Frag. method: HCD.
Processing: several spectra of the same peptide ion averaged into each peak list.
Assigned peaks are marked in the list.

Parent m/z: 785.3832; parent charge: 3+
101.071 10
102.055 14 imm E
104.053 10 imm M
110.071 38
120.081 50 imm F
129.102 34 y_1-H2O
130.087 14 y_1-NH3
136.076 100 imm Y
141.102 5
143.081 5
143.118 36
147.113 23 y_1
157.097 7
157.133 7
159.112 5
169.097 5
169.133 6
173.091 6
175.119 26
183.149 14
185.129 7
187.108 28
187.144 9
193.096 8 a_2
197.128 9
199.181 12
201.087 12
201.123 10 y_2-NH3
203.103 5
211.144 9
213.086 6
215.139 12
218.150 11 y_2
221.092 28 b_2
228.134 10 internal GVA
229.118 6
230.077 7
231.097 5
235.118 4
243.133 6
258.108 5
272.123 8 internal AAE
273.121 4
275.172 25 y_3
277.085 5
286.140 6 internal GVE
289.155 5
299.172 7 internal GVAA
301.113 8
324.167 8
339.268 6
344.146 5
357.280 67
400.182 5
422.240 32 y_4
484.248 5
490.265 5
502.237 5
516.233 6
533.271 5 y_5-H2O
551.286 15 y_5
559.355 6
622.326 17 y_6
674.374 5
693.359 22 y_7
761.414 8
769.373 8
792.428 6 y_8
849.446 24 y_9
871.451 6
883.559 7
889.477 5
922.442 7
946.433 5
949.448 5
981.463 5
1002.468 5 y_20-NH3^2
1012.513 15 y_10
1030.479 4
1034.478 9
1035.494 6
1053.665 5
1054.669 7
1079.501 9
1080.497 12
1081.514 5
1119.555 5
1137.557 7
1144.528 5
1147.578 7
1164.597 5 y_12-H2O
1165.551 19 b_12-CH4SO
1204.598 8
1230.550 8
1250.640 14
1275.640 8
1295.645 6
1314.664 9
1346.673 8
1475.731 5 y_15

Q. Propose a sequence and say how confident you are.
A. YGILGVEM[+15.9949]EAAGIYGVAAEFGAK with a sodium ion in place of a proton (+21.982 Da); the site is not settled (confidence 99%)

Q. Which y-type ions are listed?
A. y1, y2, y3, y4, y5, y6, y7, y8, y9, y10 and y15.